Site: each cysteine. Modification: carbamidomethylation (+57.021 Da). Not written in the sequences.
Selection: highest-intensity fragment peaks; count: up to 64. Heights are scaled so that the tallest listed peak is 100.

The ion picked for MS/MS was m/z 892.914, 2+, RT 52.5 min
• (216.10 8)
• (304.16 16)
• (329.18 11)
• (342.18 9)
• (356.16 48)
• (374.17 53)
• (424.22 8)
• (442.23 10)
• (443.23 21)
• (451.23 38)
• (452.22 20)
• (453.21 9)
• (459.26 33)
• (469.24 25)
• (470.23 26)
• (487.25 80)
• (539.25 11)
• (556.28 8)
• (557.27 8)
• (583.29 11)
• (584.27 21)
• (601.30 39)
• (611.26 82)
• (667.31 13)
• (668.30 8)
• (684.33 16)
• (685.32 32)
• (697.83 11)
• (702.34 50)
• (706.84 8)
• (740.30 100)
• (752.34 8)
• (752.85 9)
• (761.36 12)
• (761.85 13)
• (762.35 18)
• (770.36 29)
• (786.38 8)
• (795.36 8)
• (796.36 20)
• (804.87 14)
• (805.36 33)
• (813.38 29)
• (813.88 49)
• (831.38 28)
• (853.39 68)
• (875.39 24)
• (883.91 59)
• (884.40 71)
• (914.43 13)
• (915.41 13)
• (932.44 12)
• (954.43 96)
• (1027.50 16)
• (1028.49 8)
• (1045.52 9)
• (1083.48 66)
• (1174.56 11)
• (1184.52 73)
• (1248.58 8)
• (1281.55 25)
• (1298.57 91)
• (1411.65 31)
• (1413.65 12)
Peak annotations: no ion series assigned
Leading candidate: no confident match

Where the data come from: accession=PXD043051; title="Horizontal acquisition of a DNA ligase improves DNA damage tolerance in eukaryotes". organism=Adineta vaga. Sample conditions: material: whole animal soluble protein extract. Protease used: trypsin. Measurements were performed with timsTOF Pro as the instrument.